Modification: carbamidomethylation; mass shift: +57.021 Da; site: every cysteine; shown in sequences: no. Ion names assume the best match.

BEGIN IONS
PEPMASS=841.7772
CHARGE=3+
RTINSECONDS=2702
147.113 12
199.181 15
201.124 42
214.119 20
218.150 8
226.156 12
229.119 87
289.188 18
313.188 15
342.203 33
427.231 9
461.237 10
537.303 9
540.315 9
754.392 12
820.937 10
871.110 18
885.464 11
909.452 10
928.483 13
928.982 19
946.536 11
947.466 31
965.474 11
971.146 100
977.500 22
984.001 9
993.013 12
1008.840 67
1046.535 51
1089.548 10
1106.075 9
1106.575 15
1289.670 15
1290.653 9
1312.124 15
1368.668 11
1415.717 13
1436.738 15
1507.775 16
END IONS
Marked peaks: y1 +K 147.113; y8 946.536; y12 1415.717; y14++ +PK 820.937; y17++ +SGA 928.483; y20++ +NLQ 1106.075; b2 +[+43.0058]-GL 214.119; b3 +V 313.188; b4 +N 427.231; b5 +L 540.315; y18-NH3++ 984.001; b18-H2O++ 928.982; b21-H2O++ 1106.575
Potential peptides:
- [+43.0058]-GLVNLQSGAPKPEENPSLNIQFK (35%)

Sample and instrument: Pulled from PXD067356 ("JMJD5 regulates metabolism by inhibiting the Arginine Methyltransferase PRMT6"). Organisms in this study: Homo sapiens and Mus musculus. The sample: genotype: JMJD5 wild type. The digesting enzyme was trypsin. Precursors were fragmented using HCD; instrument: Orbitrap Fusion Lumos.